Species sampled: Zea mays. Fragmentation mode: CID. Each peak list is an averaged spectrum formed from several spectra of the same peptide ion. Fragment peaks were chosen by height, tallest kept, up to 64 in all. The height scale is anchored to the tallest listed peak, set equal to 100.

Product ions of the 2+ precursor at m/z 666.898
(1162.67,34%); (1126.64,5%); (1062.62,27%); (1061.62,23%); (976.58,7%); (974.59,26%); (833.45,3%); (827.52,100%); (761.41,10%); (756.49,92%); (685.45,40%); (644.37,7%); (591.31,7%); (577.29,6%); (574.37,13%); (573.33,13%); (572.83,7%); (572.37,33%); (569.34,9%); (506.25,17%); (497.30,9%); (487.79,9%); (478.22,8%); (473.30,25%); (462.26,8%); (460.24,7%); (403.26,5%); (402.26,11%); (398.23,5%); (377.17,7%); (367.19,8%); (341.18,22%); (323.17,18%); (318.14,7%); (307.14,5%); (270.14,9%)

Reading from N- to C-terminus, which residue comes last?
Lysine (K)

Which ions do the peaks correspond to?
402.26 y4; 473.30 y5; 572.37 y6; 685.45 y7; 756.49 y8; 827.52 y9; 974.59 y10; 487.79 y10++; 1061.62 y11; 1162.67 y12; 506.25 b5; 577.29 b6; 761.41 b8; 572.83 y12-H2O++; 573.33 y12-NH3++; 341.18 b4-H2O; 377.17 internal SFAA; 403.26 y4 isotope; 1062.62 y11 isotope

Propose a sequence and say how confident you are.
#1 AVTSFAALVAALAK 99%

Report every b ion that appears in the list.
b5, b6 and b8.

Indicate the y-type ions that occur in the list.
y4, y5, y6, y7, y8, y9, y10, y11 and y12.